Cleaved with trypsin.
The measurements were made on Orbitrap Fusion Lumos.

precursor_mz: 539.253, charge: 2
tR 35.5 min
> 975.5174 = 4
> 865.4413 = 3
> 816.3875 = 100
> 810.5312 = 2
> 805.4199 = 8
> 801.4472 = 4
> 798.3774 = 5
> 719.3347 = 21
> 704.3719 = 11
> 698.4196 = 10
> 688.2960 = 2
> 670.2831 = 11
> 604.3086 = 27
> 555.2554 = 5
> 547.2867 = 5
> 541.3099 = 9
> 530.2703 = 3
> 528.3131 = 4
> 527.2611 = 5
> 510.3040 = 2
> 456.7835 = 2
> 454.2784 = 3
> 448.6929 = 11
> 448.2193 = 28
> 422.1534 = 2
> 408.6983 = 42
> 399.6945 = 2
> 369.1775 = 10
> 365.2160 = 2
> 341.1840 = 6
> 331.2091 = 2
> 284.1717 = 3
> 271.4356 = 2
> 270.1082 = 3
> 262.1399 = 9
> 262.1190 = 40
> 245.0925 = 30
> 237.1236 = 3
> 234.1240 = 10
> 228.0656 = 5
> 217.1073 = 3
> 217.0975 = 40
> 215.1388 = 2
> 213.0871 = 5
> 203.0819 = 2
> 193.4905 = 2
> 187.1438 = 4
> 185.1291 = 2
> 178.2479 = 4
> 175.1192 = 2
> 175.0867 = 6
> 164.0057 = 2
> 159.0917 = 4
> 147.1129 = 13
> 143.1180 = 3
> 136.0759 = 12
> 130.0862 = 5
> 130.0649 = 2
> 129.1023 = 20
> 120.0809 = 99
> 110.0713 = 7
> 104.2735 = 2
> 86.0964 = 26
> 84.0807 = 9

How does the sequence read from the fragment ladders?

The uncharged mass of the precursor at m/z 539.253 (2+) is 1076.491 Da.

y series, reading in from the C-terminus, initial value water plus a proton (19.018):
y1 147.1129: +128.0951 = K
y2 262.1399: +115.0270 = D
y3 448.2193: +186.0794 = W
y4 547.2867: +99.0674 = V
y5 604.3086: +57.0219 = G
y6 719.3347: +115.0261 = D
y7 816.3875: +97.0528 = P
What remains between the final y ion and the whole peptide (MH+)? 261.11 = a mass that would fit F + N

These steps get as far as [gap 261.11]PDGVWDK, leaving the gaps open.

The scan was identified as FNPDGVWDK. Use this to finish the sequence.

261.11: FN, 261.111 by calculation
Its calculated mass is 1076.493 Da, and the precursor gives 1076.491.

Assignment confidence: 0.99
What each peak is:
y1: 147.1129
y2: 262.1399
y3: 448.2193
y4: 547.2867
y5: 604.3086
y6: 719.3347
y7: 816.3875
y7 2+: 408.6983
b2: 262.1190
y1-H2O: 129.1023
y1-NH3: 130.0862
y7-H2O: 798.3774
y7-H2O 2+: 399.6945
b2-NH3: 245.0925
a2: 234.1240
PD internal: 213.0871
PDG internal: 270.1082
PDGV internal: 369.1775
PDGVW internal: 555.2554
PDGVWD internal: 670.2831
immonium K-NH3: 84.0807
immonium F: 120.0809
immonium W: 159.0917
Probable second peptide in the scan: KNAITLGLTYSLGHK (3+, m/z 539.31): y2 284.1717, y4 454.2784, b5 528.3131, y5 541.3099, b7 698.4196, y6 704.3719, y7 805.4199